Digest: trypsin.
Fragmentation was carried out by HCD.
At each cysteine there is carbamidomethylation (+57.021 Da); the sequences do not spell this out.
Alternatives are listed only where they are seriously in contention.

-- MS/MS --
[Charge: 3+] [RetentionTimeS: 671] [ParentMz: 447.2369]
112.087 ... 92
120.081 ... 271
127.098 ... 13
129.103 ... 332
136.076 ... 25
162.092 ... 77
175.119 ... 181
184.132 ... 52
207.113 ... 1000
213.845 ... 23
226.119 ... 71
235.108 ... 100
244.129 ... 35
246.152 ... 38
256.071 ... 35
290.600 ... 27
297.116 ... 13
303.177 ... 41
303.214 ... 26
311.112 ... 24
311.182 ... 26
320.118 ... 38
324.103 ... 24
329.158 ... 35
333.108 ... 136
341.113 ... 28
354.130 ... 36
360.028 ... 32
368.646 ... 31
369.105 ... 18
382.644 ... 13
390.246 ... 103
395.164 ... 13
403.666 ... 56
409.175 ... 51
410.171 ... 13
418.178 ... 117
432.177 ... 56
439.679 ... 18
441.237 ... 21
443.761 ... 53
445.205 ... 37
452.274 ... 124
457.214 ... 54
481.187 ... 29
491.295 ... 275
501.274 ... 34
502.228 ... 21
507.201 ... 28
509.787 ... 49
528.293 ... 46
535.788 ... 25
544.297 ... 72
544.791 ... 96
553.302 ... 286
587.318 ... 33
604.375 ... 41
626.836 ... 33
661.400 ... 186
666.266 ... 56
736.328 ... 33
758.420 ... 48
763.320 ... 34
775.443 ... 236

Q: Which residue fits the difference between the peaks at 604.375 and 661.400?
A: The gap amounts to 57.025; the matching residue is glycine (G) at residue mass 57.021.

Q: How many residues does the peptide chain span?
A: 12 residues in total.

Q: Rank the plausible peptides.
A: SFSDKNGLTSKR
Reliability: almost certain
Other possibilities: nothing close

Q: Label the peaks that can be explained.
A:
m/z 175.119: y1+
m/z 303.214: y2+
m/z 390.246: y3+
m/z 491.295: y4+
m/z 246.152: y4++
m/z 604.375: y5+
m/z 661.400: y6+
m/z 775.443: y7+
m/z 452.274: y8++
m/z 509.787: y9++
m/z 553.302: y10++
m/z 626.836: y11++
m/z 235.108: b2+
m/z 736.328: b7+
m/z 758.420: y7-NH3+
m/z 443.761: y8-NH3++
m/z 501.274: y9-NH3++
m/z 544.297: y10-H2O++
m/z 544.791: y10-NH3++
m/z 207.113: a2+
m/z 441.237: p-H2O+++
m/z 244.129: internal DK
m/z 445.205: internal SDKN
m/z 112.087: Imm-R-NH3
m/z 120.081: Imm-F

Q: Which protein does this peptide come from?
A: Galanin peptides (GAL, P22466, Homo sapiens), residues 53 to 64.